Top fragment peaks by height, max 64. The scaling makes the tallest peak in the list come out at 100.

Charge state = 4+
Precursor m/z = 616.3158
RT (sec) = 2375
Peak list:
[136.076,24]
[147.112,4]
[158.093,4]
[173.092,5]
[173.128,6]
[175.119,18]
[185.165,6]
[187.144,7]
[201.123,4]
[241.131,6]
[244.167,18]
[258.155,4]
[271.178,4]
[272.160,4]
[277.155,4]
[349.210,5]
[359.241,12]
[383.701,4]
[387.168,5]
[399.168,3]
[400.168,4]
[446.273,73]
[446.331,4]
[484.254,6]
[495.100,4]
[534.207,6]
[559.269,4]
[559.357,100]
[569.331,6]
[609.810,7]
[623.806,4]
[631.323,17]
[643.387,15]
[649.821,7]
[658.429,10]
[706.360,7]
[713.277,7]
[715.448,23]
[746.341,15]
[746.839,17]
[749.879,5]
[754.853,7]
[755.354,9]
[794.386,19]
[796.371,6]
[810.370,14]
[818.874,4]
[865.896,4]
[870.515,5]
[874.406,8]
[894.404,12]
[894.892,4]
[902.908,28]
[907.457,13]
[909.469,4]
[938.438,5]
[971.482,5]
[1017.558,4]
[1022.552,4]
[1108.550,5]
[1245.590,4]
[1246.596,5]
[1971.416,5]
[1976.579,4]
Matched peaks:
m/z 136.076: immonium Y
m/z 158.093: y1-NH3
m/z 173.128: IS-CO internal
m/z 175.119: y1
m/z 201.123: IS internal
m/z 241.131: b2-NH3
m/z 258.155: b2
m/z 271.178: y2-NH3
m/z 272.160: ISA internal
m/z 277.155: YL internal
m/z 359.241: y3
m/z 446.273: y4
m/z 484.254: b4
m/z 559.357: y5
m/z 631.323: b5
m/z 658.429: y6
m/z 715.448: y7
m/z 746.341: b12^2
m/z 746.839: b12^2 M+1
m/z 794.386: b6
m/z 810.370: b13^2
m/z 865.896: b14-NH3^2
m/z 874.406: b14^2
m/z 894.404: b15-NH3^2
m/z 902.908: b15^2
m/z 1108.550: b9
m/z 1245.590: b10
m/z 1246.596: b10 M+1
Putative peptide: TRPEFYLNSHMDQQGVISAIR, 99%
PTMs: none
Cleavages seen: 14 of 20
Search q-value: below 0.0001
Protein match: Collagen alpha-3(VI) chain (Col6a3, E9PWQ3)
Organism: Mus musculus

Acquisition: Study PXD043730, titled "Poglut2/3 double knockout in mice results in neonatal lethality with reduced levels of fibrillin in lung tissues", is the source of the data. This one is from Mus musculus. Digest: trypsin. Data were collected with HCD fragmentation on Q Exactive.